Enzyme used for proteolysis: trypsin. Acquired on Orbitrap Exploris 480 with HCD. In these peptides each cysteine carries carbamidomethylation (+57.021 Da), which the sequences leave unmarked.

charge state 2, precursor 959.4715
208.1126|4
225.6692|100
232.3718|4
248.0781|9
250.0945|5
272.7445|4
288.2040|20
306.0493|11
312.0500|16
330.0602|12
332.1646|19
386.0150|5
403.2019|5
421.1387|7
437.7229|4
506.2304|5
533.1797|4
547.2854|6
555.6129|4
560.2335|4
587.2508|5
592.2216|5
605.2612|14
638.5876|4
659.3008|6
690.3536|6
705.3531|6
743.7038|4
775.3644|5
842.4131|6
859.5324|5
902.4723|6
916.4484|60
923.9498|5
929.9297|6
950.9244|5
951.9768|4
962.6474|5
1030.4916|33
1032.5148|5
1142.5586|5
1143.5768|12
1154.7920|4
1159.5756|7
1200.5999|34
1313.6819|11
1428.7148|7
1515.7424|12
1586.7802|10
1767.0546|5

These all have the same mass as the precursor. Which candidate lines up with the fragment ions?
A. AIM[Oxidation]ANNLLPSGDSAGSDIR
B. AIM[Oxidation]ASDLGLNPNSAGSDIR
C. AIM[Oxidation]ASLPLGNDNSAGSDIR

AIM[Oxidation]ASDLGLNPNSAGSDIR, listed as B.

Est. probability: 99%
Fragment annotation: 288.2040 is y2; 332.1646 is b3; 403.2019 is b4; 421.1387 is int M[Oxidation]ASD; 547.2854 is y5; 587.2508 is b6-H2O; 605.2612 is b6; 705.3531 is y7; 775.3644 is b8; 916.4484 is y9; 923.9498 is y18²⁺; 1030.4916 is y10; 1143.5768 is y11; 1200.5999 is y12; 1313.6819 is y13; 1428.7148 is y14; 1515.7424 is y15; 1586.7802 is y16